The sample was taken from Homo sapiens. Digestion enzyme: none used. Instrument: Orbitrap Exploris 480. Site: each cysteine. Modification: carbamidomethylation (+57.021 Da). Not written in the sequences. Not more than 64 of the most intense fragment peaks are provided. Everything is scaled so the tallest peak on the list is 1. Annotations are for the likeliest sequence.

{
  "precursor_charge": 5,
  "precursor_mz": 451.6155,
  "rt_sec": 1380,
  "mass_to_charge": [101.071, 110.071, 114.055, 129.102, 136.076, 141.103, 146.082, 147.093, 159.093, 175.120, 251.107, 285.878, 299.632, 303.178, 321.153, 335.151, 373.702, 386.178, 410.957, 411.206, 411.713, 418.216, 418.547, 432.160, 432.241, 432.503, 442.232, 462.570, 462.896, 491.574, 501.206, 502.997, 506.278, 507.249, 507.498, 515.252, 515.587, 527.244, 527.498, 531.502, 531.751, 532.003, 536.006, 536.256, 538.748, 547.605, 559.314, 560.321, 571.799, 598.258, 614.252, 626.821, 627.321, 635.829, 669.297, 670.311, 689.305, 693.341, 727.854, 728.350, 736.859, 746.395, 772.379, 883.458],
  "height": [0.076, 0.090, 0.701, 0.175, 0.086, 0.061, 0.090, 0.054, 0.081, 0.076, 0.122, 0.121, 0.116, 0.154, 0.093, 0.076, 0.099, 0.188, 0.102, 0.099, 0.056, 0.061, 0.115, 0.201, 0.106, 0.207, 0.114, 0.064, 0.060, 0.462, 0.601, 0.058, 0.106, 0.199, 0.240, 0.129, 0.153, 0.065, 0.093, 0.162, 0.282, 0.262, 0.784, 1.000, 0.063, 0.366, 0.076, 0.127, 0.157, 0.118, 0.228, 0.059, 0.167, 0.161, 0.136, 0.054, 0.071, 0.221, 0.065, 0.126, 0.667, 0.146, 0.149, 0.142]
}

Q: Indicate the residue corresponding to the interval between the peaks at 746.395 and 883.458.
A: Here the gap is 137.063, a match for histidine (H) with its residue mass of 137.059.

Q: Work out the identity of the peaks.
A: y1 +R (175.120), y2 +Q (303.178), y4 +KE (560.321), y5 +W (746.395), y5++ (373.702), y6 +H (883.458), y6++ (442.232), y7++ +K (506.278), y8++ +M (571.799), y9++ +Q (635.829), y10++ +D (693.341), y10+++ (462.570), y11++ +S (736.859), y11+++ (491.574), y12++ +A (772.379), y12+++ (515.252), y13+++ +P (547.605), b1 +(+42.01)-A (114.055), b5 (614.252), y9-H2O++ (626.821), y9-NH3++ (627.321), y11-H2O++ (727.854), y11-NH3++ (728.350), DNR internal (386.178), DNRD internal (501.206), imm Q (101.071), imm H (110.071), imm W (159.093), y12+++ isotope (515.587)

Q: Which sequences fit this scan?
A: (+42.01)-ADNRDPASDQMKHWKEQR, 99%

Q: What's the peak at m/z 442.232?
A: That peak, m/z 442.232, is y6++: the last 6 residues (HWKEQR), charge 2+.

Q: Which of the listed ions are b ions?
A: b1 and b5.

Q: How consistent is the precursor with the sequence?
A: Calc. m/z 451.6142, error +2.9 ppm.